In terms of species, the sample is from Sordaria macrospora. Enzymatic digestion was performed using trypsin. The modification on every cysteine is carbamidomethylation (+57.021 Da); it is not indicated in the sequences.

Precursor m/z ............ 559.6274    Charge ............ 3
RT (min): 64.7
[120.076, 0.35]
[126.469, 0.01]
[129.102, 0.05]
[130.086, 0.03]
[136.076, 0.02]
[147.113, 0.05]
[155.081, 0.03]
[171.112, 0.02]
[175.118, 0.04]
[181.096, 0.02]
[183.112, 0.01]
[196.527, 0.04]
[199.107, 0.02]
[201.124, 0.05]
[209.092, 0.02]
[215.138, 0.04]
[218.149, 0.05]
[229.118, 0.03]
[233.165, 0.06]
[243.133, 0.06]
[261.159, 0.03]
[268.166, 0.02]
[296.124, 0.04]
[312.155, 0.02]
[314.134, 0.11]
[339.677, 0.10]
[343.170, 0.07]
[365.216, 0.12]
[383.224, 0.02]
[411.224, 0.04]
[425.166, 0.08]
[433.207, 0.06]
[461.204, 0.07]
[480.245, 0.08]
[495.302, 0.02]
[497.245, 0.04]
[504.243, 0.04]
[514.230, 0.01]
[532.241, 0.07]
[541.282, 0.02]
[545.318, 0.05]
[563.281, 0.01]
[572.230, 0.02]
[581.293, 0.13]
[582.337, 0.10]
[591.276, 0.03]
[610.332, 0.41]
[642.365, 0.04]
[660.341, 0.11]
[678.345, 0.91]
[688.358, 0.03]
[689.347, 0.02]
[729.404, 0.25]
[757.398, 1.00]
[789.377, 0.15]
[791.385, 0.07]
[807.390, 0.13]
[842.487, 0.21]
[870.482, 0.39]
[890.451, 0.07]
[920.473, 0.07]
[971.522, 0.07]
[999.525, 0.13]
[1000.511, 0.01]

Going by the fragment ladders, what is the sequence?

Neutral precursor mass: 1675.860 Da, from m/z 559.6274 at charge 3+.

y series, C-terminal end first, starting from the mass of water plus a proton (19.018):
y1 147.113: +128.095 = K
y2 218.149: +71.036 = A
y3 365.216: +147.067 = F
y4 480.245: +115.029 = D
y5 581.293: +101.048 = T
y6 678.345: +97.052 = P
y7 807.390: +129.045 = E
y8 920.473: +113.083 = L/I
MH+ minus the last y ion: 756.39 = an unassigned stretch

Starting from a proton (1.007), the b series reads from the N-terminus:
b? 343.170: +342.163 = possibly R + W
b? 497.245: +154.075 = possibly G + P
b? 610.332: +113.087 = L/I
b? 757.398: +147.066 = F
b? 870.482: +113.084 = L/I
b? 999.525: +129.043 = E

The steps fix <342.163><154.075>LFLEPTDFAK, where a mass stands for residues that they leave open. L is written for L/I.

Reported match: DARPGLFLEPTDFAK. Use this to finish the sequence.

The gap of 342.163 is DAR, calculated 342.165.
The gap of 154.075 is PG, calculated 154.074.
The whole peptide comes to 1675.857 Da, against 1675.860 measured.

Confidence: 0.99
Marked peaks: {"129.102": "y1-H2O+", "130.086": "y1-NH3+", "147.113": "y1+", "155.081": "int. PG", "171.112": "int. GL", "181.096": "int. PT-H2O", "183.112": "y3++", "199.107": "int. PT", "201.124": "y2-NH3+", "215.138": "int. LE-CO", "218.149": "y2+", "233.165": "int. LF-CO", "243.133": "int. LE", "261.159": "int. LF", "268.166": "int. PGL", "296.124": "int. PTD-H2O", "314.134": "int. PTD", "339.677": "y6++", "343.170": "b3+", "365.216": "y3+", "461.204": "int. PTDF", "480.245": "y4+", "497.245": "b5+", "532.241": "int. PTDFA", "563.281": "y5-H2O+", "581.293": "y5+", "582.337": "a6+", "610.332": "b6+", "660.341": "y6-H2O+", "678.345": "y6+", "729.404": "a7+", "757.398": "b7+", "789.377": "y7-H2O+", "807.390": "y7+", "842.487": "a8+", "870.482": "b8+", "920.473": "y8+", "999.525": "b9+"}